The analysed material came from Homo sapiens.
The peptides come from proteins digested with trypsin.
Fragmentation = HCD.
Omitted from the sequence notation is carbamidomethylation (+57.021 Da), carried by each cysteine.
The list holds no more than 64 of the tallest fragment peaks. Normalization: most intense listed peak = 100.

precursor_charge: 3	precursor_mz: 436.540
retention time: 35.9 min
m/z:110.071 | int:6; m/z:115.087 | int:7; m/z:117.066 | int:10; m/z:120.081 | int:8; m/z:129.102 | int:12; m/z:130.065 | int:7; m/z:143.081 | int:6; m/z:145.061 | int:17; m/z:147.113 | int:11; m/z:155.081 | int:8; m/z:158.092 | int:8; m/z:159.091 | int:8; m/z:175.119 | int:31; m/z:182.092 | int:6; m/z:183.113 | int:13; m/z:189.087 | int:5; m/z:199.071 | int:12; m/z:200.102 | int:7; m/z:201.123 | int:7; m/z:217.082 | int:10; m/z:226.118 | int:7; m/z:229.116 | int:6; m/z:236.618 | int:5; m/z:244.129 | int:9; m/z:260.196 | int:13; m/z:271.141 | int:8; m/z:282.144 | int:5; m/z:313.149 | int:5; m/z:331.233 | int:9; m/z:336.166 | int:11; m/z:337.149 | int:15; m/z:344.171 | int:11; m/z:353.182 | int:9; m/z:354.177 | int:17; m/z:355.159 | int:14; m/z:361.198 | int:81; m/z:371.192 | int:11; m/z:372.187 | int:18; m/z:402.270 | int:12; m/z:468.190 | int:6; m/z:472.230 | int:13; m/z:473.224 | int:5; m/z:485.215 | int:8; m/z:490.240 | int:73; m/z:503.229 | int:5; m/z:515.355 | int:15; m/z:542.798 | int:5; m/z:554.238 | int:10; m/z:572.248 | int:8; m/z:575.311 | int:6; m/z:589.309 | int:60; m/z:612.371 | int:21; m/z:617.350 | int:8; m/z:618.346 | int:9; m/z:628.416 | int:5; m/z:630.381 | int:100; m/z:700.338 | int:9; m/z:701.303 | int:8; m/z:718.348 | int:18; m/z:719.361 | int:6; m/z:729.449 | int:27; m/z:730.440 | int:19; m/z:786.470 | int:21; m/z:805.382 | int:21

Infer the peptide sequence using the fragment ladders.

A neutral mass of 1306.598 Da follows from the precursor at m/z 436.540 with charge 3+.

Reading the y ions from the C-terminus, with water plus a proton (19.018) as the start:
y1 175.119: +156.101 = R
y2 361.198: +186.079 = W
y3 490.240: +129.042 = E
y4 589.309: +99.069 = V
y5 718.348: +129.039 = E
y6 805.382: +87.034 = S
Gap between the last y ion and the whole peptide (MH+): 502.22 = a gap, left open

b series (read from the N-terminus; start 1.007, a proton):
b2 200.102: +199.095 = a gap, perhaps A + Q
b3 271.141: +71.039 = A
b4 372.187: +101.046 = T
b5 503.229: +131.042 = M

So far the sequence reads [199.095]ATMSEVEWR, with masses in place of the unread parts.

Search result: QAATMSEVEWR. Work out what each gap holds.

Gap 199.095 -> QA (199.096)
Calculated mass 1306.598 Da; observed 1306.598 Da.

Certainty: 0.99
Identified fragments:
m/z 361.198: y2
m/z 490.240: y3
m/z 589.309: y4
m/z 175.119: y1
m/z 805.382: y6
m/z 718.348: y5
m/z 372.187: b4
m/z 354.177: b4-H2O
m/z 355.159: b4-NH3
m/z 472.230: y3-H2O
m/z 199.071: int SE-H2O
m/z 344.171: y2-NH3
m/z 217.082: int SE
m/z 700.338: y5-H2O
m/z 244.129: int AAT
m/z 159.091: imm W
m/z 158.092: y1-NH3
m/z 572.248: b6-H2O
m/z 485.215: b5-H2O
m/z 271.141: b3
m/z 201.123: int EV-CO
m/z 200.102: b2
m/z 115.087: int AA-CO
m/z 226.118: int AAT-H2O
m/z 143.081: int AA
m/z 229.116: int EV
m/z 182.092: b2-H2O
m/z 236.618: y3-H2O^2
m/z 503.229: b5
m/z 189.087: int SE-CO